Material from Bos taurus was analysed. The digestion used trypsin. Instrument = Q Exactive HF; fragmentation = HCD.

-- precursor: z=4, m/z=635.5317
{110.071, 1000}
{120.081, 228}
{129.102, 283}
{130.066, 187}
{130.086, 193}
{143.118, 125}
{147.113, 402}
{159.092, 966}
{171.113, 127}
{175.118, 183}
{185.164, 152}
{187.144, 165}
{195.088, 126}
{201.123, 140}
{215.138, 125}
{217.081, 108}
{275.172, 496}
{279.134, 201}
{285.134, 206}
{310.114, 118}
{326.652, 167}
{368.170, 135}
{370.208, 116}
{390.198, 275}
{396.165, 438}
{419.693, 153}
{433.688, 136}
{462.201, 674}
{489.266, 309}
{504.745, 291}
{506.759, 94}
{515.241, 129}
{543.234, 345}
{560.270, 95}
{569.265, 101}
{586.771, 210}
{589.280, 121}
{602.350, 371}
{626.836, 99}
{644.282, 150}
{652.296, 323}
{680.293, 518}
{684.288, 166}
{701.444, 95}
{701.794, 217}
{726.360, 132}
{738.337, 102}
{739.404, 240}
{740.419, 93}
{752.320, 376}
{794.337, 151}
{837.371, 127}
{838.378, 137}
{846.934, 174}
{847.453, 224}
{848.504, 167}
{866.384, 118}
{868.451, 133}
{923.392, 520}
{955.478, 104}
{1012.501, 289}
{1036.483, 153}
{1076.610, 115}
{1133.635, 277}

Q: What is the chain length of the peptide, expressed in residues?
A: Residue count: 22.

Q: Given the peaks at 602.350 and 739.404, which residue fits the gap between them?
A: Observed difference: 137.054. Matching residue: histidine (H). Residue mass: 137.059.

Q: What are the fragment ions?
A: 110.071 H immonium | 120.081 F immonium | 129.102 y1-H2O | 130.086 y1-NH3 | 143.118 int GI-CO | 147.113 y1 | 159.092 W immonium | 171.113 int GI | 187.144 int IT-CO | 201.123 y2-NH3 | 215.138 int IT | 217.081 int TD | 275.172 y3 | 285.134 int FH | 368.170 a3 | 370.208 y7++ | 390.198 y4 | 396.165 b3 | 433.688 b6++ | 462.201 b7++ | 489.266 y5 | 506.759 y10++ | 515.241 a4 | 543.234 b4 | 569.265 b9++ | 586.771 y11++ | 602.350 y6 | 644.282 y12++ | 652.296 a5 | 680.293 b5 | 684.288 b11++ | 701.794 y13++ | 739.404 y7 | 752.320 y14++ | 837.371 y16++ | 868.451 y8 | 923.392 b7 | 955.478 y9 | 1012.501 y10 | 1036.483 b8

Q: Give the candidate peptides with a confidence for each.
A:
- (pyro)-QFHFHWGITDDC(cam)GSEHLVDGAK, probability 99%

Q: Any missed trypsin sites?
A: Missed cleavages: none.

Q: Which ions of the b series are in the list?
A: b3, b4, b5, b6, b7, b8, b9 and b11.

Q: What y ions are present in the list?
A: y1, y3, y4, y5, y6, y7, y8, y9, y10, y11, y12, y13, y14 and y16.